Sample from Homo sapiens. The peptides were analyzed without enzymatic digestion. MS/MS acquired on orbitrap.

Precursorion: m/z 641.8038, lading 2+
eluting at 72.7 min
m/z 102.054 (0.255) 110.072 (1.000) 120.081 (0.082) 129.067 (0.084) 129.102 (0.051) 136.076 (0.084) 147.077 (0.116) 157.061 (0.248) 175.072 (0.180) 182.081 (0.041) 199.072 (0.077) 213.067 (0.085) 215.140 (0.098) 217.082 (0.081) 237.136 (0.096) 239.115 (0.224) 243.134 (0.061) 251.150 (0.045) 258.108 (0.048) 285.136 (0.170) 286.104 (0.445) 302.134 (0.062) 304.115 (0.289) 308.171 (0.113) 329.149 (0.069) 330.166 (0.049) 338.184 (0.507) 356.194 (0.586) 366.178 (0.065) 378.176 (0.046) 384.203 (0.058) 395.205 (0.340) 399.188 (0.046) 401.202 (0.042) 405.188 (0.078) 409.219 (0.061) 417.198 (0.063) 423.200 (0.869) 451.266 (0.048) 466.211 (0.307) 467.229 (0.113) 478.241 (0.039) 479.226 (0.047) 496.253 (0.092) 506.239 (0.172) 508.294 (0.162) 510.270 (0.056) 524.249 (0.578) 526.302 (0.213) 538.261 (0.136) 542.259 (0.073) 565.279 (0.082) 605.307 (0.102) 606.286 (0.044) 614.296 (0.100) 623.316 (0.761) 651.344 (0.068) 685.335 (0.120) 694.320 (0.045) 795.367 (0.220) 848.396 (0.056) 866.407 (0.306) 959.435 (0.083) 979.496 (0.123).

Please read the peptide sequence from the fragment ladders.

The precursor at m/z 641.8038, charge 2+, has a neutral mass of 1281.593 Da.

y series, C-terminal end first, starting from the mass of water plus a proton (19.018):
y1 182.081: +163.063 = Y
y2 329.149: +147.068 = F
y3 466.211: +137.062 = H
y4 565.279: +99.068 = V
y5 694.320: +129.041 = E
y6 795.367: +101.047 = T
y7 866.407: +71.040 = A
y8 979.496: +113.089 = L/I
Gap from the last y ion to MH+: 303.10 = a gap, not read here

b ladder, read from the N-terminal end, beginning with a proton (1.007):
b2 175.072: +174.065 = a gap that fits A + C, or S + S (order open)
b3 304.115: +129.043 = E
b4 417.198: +113.083 = L/I

So far the sequence reads [174.065 Da]ELATEVHFY, with masses in place of the unread parts. Mass does not tell L from I, so L stands for either.

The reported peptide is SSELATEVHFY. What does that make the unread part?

- SS: calculated 174.064, observed 174.065
Calculated mass 1281.588 Da; observed 1281.593 Da.

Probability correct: 0.99
Peak annotations: 110.072 [Imm-H]; 286.104 [b3-H2O]; 466.211 [y3]; 866.407 [y7]; 304.115 [b3]; 102.054 [Imm-E]; 157.061 [b2-H2O]; 795.367 [y6]; 175.072 [b2]; 979.496 [y8]; 147.077 [a2]; 467.229 [internal TEVH]; 136.076 [Imm-Y]; 120.081 [Imm-F]; 565.279 [y4]; 542.259 [b10-H2O^2]; 329.149 [y2]; 366.178 [internal EVH]; 417.198 [b4]; 302.134 [internal ATE]; 384.203 [internal VHF]; 848.396 [y7-H2O]; 330.166 [internal SEL]; 399.188 [b4-H2O]; 694.320 [y5]; 401.202 [internal SELA]; 182.081 [y1]